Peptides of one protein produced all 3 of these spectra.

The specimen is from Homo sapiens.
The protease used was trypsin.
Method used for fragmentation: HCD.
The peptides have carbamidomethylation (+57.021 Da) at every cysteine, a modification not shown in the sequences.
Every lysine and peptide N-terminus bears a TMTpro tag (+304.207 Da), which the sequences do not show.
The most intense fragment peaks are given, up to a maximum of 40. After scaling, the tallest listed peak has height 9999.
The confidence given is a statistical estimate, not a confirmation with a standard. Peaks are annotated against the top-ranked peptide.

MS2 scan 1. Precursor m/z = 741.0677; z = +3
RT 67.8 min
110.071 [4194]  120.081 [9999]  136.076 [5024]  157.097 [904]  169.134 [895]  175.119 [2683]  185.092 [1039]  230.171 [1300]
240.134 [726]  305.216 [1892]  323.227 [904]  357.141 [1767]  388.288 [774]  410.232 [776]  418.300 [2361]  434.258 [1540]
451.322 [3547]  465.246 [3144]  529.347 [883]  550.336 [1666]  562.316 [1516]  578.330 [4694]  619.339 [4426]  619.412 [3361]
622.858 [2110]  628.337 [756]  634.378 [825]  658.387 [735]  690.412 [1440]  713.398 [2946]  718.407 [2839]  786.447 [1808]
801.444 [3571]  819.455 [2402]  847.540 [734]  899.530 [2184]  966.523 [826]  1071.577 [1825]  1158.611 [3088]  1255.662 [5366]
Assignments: 175.12 [y_1+], 529.35 [y_4+], 658.39 [y_5+], 786.45 [y_6+], 899.53 [y_7+], 1071.58 [y_9+], 1158.61 [y_10+], 1255.66 [y_11+], 628.34 [y_11++], 434.26 [b_1+], 562.32 [b_2+], 619.34 [b_3+], 718.41 [b_4+], 819.46 [b_5+], 966.52 [b_6+], 801.44 [b_5-H2O+], 690.41 [a_4+], 157.10 [internal-GV], 185.09 [internal-PS], 357.14 [internal-PSGD], 120.08 [imm. F], 305.22 [tag ion]
Ranked matches: {"EQGVTFPSGDIQEQLIR": "very strong"}

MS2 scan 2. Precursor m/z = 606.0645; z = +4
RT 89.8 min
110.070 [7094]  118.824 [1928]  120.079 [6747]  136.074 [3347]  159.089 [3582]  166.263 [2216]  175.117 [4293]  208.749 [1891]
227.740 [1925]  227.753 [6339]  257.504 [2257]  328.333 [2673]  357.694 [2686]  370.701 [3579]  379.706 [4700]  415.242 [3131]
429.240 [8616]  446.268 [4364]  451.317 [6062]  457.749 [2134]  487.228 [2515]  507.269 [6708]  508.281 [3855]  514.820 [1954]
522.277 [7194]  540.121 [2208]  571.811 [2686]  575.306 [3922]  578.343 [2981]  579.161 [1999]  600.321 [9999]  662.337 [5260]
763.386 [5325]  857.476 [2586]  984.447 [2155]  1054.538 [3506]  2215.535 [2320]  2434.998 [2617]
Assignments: 175.12 [y_1+], 446.27 [y_4+], 575.31 [y_5+], 662.34 [y_6+], 763.39 [y_7+], 379.71 [b_5++], 857.48 [b_6+], 429.24 [b_6++], 522.28 [b_7++], 571.81 [b_8++], 600.32 [b_9++], 370.70 [b_5-H2O++], 110.07 [imm. H], 159.09 [imm. W]
Ranked matches: {"GTHTGVWVGVSGSETSEALSR": "very strong"}

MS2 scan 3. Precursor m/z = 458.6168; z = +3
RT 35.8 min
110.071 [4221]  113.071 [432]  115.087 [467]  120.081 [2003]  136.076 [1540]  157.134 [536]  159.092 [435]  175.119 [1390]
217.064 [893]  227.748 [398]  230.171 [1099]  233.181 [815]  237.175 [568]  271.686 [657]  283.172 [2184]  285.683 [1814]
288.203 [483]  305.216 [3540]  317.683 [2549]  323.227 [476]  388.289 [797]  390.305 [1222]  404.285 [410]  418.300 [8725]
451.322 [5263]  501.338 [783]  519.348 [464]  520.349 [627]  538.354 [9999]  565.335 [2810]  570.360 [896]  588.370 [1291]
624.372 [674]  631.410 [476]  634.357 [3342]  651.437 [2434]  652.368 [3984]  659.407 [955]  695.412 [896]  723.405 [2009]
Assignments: 451.32 [y_1+], 538.35 [y_2+], 651.44 [y_3+], 418.30 [b_1+], 565.34 [b_2+], 652.37 [b_3+], 723.41 [b_4+], 501.34 [b_2-CH4SO+], 588.37 [b_3-CH4SO+], 634.36 [b_3-H2O+], 659.41 [b_4-CH4SO+], 390.31 [a_1+], 624.37 [a_3+], 695.41 [a_4+], 305.22 [tag ion]
Ranked matches: {"LM(+15.99)SAISK": "very strong"}

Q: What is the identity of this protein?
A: Fatty acid synthase (FASN, P49327).